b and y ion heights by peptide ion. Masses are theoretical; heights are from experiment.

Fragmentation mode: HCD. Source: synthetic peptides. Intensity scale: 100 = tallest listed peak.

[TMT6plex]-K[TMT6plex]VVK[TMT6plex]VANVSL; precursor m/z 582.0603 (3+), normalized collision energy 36
m=132.102;h=13 = y1
m=219.134;h=35 = y2
m=294.218;h=13 = b1^2+
m=343.752;h=15 = b2^2+
m=393.286;h=13 = b3^2+
m=571.915;h=20 = b4^2+
m=587.428;h=4 = b1
m=621.449;h=15 = b5^2+
m=656.968;h=24 = b6^2+
m=713.989;h=100 = b7^2+
m=763.523;h=22 = b8^2+
m=807.039;h=9 = b9^2+
m=959.609;h=4 = y7
m=1058.677;h=2 = y8
m=1157.745;h=4 = y9

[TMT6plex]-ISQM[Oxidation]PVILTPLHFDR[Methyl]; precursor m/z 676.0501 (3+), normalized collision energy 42
m=189.135;h=37 = y1
m=294.648;h=14 = y4^2+
m=304.162;h=3 = y2
m=343.254;h=17 = b1
m=351.190;h=2 = y5^2+
m=399.716;h=7 = y6^2+
m=430.286;h=16 = b2
m=450.240;h=2 = y7^2+
m=451.230;h=11 = y3
m=558.345;h=100 = b3
m=588.289;h=15 = y4
m=701.373;h=6 = y5
m=705.380;h=84 = b4
m=798.426;h=34 = y6
m=802.433;h=1 = b5
m=899.473;h=12 = y7
m=901.501;h=9 = b6
m=1012.557;h=15 = y8
m=1014.586;h=3 = b7
m=1125.641;h=12 = y9
m=1127.670;h=1 = b8
m=1224.710;h=1 = y10
m=1321.763;h=2 = y11

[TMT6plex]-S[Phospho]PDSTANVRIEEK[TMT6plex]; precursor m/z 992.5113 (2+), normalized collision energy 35
m=376.276;h=44 = y1
m=397.169;h=34 = b1
m=505.318;h=23 = y2
m=594.351;h=3 = y8^2+
m=609.248;h=16 = b3
m=634.361;h=12 = y3
m=688.391;h=100 = y10^2+
m=747.445;h=15 = y4
m=794.431;h=81 = y12^2+
m=903.546;h=7 = y5
m=1116.657;h=4 = y7
m=1187.695;h=9 = y8
m=1288.742;h=7 = y9
m=1375.774;h=49 = y10
m=1587.854;h=22 = y12

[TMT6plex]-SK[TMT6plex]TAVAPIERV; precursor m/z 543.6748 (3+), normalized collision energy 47
m=118.086;h=4 = y1
m=274.187;h=30 = y2
m=307.187;h=2 = y5^2+
m=317.202;h=13 = b1
m=337.734;h=7 = b2^2+
m=388.258;h=29 = b3^2+
m=403.230;h=5 = y3
m=423.776;h=100 = b4^2+
m=473.310;h=92 = b5^2+
m=478.282;h=1 = y9^2+
m=508.829;h=99 = b6^2+
m=516.314;h=5 = y4
m=557.355;h=6 = b7^2+
m=613.367;h=14 = y5
m=613.897;h=4 = b8^2+
m=656.911;h=1 = y10^2+
m=674.460;h=1 = b2
m=678.419;h=4 = b9^2+
m=684.404;h=16 = y6
m=775.508;h=2 = b3
m=783.472;h=5 = y7
m=846.545;h=5 = b4
m=854.509;h=5 = y8
m=945.613;h=4 = b5
m=955.557;h=5 = y9
m=1016.650;h=4 = b6

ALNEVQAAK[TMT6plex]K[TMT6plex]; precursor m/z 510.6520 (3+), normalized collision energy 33
m=185.128;h=7 = b2
m=299.171;h=9 = b3
m=367.270;h=8 = y2^2+
m=376.276;h=11 = y1
m=402.789;h=23 = y3^2+
m=428.214;h=7 = b4
m=438.308;h=41 = y4^2+
m=502.337;h=100 = y5^2+
m=527.282;h=1 = b5
m=551.871;h=59 = y6^2+
m=616.392;h=25 = y7^2+
m=673.414;h=47 = y8^2+